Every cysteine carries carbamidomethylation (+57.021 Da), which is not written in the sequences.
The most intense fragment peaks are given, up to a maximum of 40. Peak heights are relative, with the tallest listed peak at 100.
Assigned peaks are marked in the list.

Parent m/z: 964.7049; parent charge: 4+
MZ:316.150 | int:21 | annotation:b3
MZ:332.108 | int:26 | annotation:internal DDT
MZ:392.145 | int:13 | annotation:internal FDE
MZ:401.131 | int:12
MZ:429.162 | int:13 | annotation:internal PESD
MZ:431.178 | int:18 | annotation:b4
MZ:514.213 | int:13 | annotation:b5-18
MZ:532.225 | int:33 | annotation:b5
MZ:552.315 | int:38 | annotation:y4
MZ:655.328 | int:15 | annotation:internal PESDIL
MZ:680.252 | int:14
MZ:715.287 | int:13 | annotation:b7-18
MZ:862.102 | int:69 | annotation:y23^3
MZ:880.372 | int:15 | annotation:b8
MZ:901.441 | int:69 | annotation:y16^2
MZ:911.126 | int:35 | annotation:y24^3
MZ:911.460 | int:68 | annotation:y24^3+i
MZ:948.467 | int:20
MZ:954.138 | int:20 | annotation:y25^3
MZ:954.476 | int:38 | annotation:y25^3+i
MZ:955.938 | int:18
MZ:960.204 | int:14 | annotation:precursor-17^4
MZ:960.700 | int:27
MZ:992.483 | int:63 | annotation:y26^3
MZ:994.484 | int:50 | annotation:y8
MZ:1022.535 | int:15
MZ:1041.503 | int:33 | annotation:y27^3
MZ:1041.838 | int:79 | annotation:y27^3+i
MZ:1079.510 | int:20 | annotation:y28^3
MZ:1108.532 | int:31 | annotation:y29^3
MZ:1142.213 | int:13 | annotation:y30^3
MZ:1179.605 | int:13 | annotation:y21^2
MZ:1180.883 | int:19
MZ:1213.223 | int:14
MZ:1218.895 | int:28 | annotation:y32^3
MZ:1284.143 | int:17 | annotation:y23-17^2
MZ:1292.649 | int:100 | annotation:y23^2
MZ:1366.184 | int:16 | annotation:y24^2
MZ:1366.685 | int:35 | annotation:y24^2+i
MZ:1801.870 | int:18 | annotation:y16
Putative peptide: SIDDTSNFDEFPESDILKPTVATSNHPETDYKNK with an M+1 precursor (fairly confident)
Calculated mass: 3853.7806 Da | Matched intensity: 88% | Protein match: Serine/threonine-protein kinase 38 (STK38, Q15208) | Position in protein: 403-436 | Species: Homo sapiens | Residues whose order the peaks leave open: S1-I2, P12-E13, S14-K18, P19-H26, P27-D30, Y31-K34

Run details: Sample: Homo sapiens. Experimental condition: strain: A549; material: cells; treatment: TNF-alpha; extract: FLAG-TNF receptor complex pull-down, in-gel digestion; method: SILAC labelling; fraction: 5. Cleaved with trypsin. The method of fragmentation was HCD.